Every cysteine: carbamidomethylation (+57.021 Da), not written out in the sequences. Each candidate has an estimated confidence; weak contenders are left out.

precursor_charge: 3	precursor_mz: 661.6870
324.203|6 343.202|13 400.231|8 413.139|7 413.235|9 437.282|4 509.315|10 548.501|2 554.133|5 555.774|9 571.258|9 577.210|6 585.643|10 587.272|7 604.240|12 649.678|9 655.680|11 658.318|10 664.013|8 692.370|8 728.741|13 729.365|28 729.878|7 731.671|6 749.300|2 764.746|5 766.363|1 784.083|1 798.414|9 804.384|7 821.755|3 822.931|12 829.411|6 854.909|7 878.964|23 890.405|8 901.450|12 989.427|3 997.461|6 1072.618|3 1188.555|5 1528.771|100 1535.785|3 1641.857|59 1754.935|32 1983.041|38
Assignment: EVIIAK[hydroxyisobutyryl]DEVAHTVTESR
P(correct): 35%
Runners-up: SPARHQSFGAAVLSKEAAR, 20%
More than one sequence is compatible with the scan.
Ions assigned (top candidate): 692.370: y6 | 829.411: y7 +H | 729.365: y12++ | 1528.771: y13 +A | 1641.857: y14 +I | 1754.935: y15 +I | 555.774: y10-H2O++ | 437.282: b4-H2O | 655.680: p-H2O+++ | 1983.041: p

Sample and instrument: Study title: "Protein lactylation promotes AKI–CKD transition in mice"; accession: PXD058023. Origin (species): Mus musculus. Sample details: material: kidney. The proteins underwent trypsin digestion. Acquisition instrument: timsTOF Pro. Where isotope peaks gave a fragment's charge, it was converted to its singly charged m/z.